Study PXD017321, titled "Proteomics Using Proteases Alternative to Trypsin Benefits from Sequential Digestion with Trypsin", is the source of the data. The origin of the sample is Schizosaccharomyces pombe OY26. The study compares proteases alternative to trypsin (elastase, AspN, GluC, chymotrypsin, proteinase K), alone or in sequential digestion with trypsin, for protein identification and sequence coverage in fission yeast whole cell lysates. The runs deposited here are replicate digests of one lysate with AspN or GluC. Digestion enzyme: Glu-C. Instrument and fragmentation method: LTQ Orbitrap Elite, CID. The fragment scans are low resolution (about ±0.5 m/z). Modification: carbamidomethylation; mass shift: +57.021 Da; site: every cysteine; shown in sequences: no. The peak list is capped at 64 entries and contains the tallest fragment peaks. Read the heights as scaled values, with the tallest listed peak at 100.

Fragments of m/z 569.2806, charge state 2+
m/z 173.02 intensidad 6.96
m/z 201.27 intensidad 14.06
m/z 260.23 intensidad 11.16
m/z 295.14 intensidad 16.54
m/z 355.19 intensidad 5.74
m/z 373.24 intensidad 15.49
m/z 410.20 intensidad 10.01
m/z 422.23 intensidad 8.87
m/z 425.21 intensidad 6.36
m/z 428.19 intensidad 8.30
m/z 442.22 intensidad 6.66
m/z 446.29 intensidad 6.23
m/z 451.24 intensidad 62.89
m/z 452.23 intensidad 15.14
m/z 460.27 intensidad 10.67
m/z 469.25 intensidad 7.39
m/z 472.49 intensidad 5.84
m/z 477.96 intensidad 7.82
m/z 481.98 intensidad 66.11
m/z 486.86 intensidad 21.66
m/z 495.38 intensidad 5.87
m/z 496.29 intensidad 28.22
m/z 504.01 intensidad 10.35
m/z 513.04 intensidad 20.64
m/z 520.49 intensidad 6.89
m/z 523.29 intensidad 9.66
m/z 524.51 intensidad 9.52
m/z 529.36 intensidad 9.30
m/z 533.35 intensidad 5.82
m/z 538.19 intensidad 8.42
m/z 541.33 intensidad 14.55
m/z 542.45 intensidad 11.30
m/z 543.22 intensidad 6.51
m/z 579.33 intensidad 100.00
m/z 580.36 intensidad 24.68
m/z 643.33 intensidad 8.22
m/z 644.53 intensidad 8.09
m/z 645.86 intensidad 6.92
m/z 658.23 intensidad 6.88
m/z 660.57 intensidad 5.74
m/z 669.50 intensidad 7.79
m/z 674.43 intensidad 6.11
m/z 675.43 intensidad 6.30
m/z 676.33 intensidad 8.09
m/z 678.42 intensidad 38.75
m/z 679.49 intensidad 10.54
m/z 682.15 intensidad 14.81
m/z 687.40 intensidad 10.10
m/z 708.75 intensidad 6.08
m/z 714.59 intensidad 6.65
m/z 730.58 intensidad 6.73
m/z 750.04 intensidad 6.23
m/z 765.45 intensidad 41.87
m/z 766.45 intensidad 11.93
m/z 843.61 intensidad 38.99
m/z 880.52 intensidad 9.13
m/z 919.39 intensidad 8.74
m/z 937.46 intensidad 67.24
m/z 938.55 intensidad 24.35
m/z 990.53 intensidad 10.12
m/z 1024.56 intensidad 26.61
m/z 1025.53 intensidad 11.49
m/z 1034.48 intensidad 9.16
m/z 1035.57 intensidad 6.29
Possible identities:
  LSGDSVQRFE [very strong, 99%]
Modified residues: none
Formula: C48H76N14O18
Explained intensity: 62%
Bonds covered: 9 of 9
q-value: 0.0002
Protein match: Probable coatomer subunit beta' (sec27, O42937)
Residues: 637-646
Taxon: Schizosaccharomyces pombe
Ions assigned: 579.33 (y4), 937.46 (y8), 451.24 (y3), 765.45 (y6), 843.61 (b8), 678.42 (y5), 1024.56 (y9), 580.36 (y4 13C), 938.55 (y8 13C), 513.04 (y9++), 295.14 (y2), 373.24 (b4), 452.23 (y3 13C), 541.33 (b6-H2O), 201.27 (b2), 766.45 (y6 13C), 1025.53 (y9 13C), 460.27 (b5), 679.49 (y5 13C), 990.53 (b9), 687.40 (b7), 880.52 (y7), 422.23 (b8++), 669.50 (b7-H2O), 469.25 (y8++), 442.22 (b5-H2O), 355.19 (b4-H2O)